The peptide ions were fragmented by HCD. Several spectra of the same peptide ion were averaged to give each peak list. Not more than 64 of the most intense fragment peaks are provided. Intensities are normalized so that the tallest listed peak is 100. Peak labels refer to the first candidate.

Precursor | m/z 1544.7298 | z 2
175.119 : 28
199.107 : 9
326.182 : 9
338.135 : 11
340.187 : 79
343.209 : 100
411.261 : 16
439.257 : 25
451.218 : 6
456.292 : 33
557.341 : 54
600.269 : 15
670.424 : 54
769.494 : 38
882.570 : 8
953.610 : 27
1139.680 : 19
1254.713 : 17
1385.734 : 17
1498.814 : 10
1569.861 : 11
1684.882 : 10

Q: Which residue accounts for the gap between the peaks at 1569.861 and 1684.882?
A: A gap of 115.021 fits aspartate (D), residue mass 115.027.

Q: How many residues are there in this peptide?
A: It has 28 residues.

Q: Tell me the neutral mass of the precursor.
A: Taking the proton mass 1.00728 off the m/z and then multiplying by 2 gives 3087.445 Da.

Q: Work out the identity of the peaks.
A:
175.12  y1 +R
343.21  y3 +PA
456.29  y4 +L
557.34  y5 +T
670.42  y6 +I
769.49  y7 +V
882.57  y8 +L
953.61  y9 +A
1139.68  y11 +AD
1254.71  y12 +D
1385.73  y13 +M
1498.81  y14 +L
1569.86  y15 +A
1684.88  y16 +D
600.27  b5
326.18  y3-NH3
340.19  int PEL
439.26  int PELV

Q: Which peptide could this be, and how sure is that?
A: MEPELVC[+57.0215]DSDDLDALMDADALVITLPAR [almost certain]

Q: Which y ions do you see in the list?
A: y1, y3, y4, y5, y6, y7, y8, y9, y11, y12, y13, y14, y15 and y16.

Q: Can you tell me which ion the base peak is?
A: Peak at m/z 343.209, assigned y3: the last 3 residues (PAR), charge 1+.